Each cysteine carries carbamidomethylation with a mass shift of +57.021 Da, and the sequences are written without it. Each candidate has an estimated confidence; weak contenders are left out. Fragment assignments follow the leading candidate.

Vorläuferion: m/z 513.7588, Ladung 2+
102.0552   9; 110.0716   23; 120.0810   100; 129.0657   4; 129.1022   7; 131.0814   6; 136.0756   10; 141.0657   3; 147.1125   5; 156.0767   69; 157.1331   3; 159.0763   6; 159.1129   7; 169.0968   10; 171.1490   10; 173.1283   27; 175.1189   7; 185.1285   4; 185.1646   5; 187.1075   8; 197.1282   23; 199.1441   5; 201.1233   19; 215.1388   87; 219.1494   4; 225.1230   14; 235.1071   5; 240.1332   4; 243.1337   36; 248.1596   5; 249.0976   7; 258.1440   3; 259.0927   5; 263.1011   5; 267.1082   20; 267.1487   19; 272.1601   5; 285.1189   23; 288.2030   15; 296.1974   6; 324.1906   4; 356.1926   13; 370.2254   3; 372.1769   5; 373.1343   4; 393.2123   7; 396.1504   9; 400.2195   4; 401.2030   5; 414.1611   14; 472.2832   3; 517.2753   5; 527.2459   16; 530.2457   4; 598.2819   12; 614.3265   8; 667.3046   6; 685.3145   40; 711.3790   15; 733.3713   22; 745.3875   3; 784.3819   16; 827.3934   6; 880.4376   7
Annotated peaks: a(1) 102.06 | imm. H 110.07 | SA-CO internal 131.08 | SA-H2O internal 141.07 | y(1) 156.08 | AL-CO internal 157.13 | SA internal 159.08 | VS-CO internal 159.11 | VS-H2O internal 169.10 | AL internal 185.13 | VS internal 187.11 | a(2) 215.14 | b(2)-H2O 225.12 | VSA-H2O internal 240.13 | b(2) 243.13 | VSA internal 258.14 | EE internal 259.09 | y(2)-H2O 267.11 | SAL internal 272.16 | y(2) 285.12 | b(3)-H2O 324.19 | LEE internal 372.18 | y(3)-H2O 396.15 | SALE internal 401.20 | y(3) 414.16 | y(4) 527.25 | y(5) 598.28 | y(6)-H2O 667.30 | y(6) 685.31 | y(7) 784.38
First choice: ELVSALEEH
P(correct): 99%
Elemental formula: C44H71N11O17
Calculated monoisotopic mass: 1025.5029 Da
Mass error: +0.1 ppm
Explained intensity: 55%
Neutral mass: 1025.503 Da
Specificity: one end was not made by the enzyme
Order taken from the database: E1-L2

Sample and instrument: enzyme=trypsin. Run on Q Exactive HF, fragmented with HCD.